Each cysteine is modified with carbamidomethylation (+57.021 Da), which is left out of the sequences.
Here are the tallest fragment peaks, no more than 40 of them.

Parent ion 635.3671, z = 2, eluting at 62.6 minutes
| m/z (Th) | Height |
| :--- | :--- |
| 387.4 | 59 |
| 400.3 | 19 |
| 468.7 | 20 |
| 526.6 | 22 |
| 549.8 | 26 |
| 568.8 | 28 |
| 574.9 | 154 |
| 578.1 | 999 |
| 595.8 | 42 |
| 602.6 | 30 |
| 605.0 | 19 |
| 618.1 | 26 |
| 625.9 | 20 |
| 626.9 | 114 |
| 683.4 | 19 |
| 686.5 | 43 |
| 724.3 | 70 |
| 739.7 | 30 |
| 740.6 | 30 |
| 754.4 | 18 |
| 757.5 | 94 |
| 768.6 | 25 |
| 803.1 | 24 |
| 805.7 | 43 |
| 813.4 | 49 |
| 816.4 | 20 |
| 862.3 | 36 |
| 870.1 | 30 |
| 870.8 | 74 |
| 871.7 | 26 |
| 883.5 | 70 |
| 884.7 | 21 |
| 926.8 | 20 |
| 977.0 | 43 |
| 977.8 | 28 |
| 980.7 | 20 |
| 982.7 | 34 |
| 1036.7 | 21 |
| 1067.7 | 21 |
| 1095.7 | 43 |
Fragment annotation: 387.4 = y3 +VLR, 686.5 = y6 +GLE, 757.5 = y7 +A, 870.8 = y8 +I, 578.1 = y11²⁺ +AGR, 400.3 = b4, 754.4 = b8, 883.5 = b9 +E, 982.7 = b10 +V, 1095.7 = b11 +L, 740.6 = y7-NH3, 1067.7 = a11, 871.7 = y8 13C, 884.7 = b9 13C
Possible identities:
1. DAGRIAGLEVLR - 0.99
Chemical formula: C54H96N18O17 | Calculated mass: 1268.7201 Da | Precursor mass error: -0.3 ppm | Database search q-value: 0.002

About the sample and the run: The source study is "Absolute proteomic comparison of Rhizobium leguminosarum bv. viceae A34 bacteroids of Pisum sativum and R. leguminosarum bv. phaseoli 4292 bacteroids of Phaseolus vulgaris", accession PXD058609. Experimental condition: material: root nodule bacteroids. The digesting enzyme was trypsin. Instrument: LTQ Orbitrap; fragmentation: CID. MS2 resolution: low (0.5 m/z tolerance).